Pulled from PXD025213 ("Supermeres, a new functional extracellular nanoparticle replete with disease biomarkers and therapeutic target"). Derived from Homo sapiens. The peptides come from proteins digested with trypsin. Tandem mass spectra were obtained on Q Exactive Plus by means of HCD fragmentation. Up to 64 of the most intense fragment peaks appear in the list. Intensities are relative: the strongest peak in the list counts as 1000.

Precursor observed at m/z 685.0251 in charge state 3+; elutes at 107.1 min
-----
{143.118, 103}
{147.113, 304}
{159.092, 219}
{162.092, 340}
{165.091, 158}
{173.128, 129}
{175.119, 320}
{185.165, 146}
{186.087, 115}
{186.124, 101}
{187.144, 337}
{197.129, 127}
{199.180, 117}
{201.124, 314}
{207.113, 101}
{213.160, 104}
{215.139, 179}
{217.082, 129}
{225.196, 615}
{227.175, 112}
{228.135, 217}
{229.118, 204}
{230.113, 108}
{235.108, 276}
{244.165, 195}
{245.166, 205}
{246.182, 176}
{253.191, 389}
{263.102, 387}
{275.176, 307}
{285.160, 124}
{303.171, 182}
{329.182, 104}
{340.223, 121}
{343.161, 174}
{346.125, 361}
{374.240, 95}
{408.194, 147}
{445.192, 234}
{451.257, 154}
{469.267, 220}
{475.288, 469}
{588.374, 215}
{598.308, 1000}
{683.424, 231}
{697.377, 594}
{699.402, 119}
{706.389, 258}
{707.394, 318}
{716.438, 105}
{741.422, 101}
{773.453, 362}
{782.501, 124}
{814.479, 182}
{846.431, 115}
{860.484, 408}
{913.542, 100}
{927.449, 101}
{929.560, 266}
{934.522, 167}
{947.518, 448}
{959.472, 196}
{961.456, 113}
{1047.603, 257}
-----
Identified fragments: y1+ = 147.113 | y2+ = 246.182 | y3+ = 374.240 | y4+ = 475.288 | y5+ = 588.374 | y6+ = 716.438 | y7+ = 773.453 | y8+ = 860.484 | y9+ = 947.518 | b2+ = 253.191 | b3+ = 340.223 | b4+ = 469.267 | b5+ = 598.308 | b6+ = 697.377 | b8+ = 959.472 | y6-NH3+ = 699.402 | b4-H2O+ = 451.257 | a2+ = 225.196 | int. LS-CO = 173.128 | int. GQ = 186.087 | int. IT-CO = 187.144 | int. IT-H2O = 197.129 | int. LS = 201.124 | int. FS-CO = 207.113 | int. IT = 215.139 | int. SE = 217.082 | int. QV = 228.135 | int. EV = 229.118 | int. TQ = 230.113 | int. FS = 235.108 | int. FD = 263.102 | int. TQV = 329.182 | int. SEE = 346.125 | int. SEEV = 445.192
Interpretation: [+26.0157]-LLSEEVFDFSSGQITQVK, strong
Modified residues: an acetaldehyde adduct on the N-terminus | Share of listed intensity explained: 63% | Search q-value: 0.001 | From protein: Exportin-1 (XPO1, O14980) | Observed mass: 2052.053 Da